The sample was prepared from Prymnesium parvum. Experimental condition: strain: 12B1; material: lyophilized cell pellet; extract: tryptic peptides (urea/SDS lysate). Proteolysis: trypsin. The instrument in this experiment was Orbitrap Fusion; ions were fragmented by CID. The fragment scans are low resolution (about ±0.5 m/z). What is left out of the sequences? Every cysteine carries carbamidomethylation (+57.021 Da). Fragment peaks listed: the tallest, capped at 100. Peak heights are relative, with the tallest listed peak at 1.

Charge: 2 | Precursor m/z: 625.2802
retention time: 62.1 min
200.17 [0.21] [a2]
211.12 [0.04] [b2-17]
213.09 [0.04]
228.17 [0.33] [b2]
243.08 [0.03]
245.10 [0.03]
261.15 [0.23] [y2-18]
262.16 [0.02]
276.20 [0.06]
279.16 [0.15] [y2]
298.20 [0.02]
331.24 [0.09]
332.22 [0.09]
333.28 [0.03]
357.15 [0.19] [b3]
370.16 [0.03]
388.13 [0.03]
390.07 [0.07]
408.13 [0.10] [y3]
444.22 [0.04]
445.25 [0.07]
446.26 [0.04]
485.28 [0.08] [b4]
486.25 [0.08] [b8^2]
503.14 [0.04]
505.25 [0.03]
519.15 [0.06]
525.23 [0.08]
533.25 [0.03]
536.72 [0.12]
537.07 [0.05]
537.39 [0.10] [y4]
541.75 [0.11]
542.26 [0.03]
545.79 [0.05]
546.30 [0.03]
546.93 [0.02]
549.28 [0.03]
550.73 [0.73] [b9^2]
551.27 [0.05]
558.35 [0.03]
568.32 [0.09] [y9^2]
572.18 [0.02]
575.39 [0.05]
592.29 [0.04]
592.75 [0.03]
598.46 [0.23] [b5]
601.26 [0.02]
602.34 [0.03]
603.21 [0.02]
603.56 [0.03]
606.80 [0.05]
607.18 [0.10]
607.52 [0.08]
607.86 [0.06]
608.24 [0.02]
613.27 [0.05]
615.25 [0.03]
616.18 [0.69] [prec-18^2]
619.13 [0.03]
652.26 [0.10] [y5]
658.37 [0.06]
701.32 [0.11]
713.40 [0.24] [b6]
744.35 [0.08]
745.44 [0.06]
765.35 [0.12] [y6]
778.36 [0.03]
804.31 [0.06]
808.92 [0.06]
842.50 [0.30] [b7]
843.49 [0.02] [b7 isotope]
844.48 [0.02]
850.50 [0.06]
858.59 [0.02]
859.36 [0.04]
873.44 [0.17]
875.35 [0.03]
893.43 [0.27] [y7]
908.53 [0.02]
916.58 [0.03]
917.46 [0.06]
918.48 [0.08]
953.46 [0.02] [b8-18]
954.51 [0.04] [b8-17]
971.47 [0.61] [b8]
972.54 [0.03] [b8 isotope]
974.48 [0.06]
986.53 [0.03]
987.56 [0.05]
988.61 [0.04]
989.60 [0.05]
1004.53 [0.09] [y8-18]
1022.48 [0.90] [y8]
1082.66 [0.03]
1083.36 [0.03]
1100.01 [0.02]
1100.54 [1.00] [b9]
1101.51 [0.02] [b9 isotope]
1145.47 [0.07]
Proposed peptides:
1. NLEKLDEEEM - 0.99
Modifications: none; Monoisotopic mass: 1248.5544 Da; Error: -6.8 ppm; Intensity explained: 67%; Bond coverage: 9 of 9; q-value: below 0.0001; Source protein: Uncharacterized protein (AB1Y20_009195, A0AB34K356); Position in protein: 76-85; Neutral mass: 1248.546 Da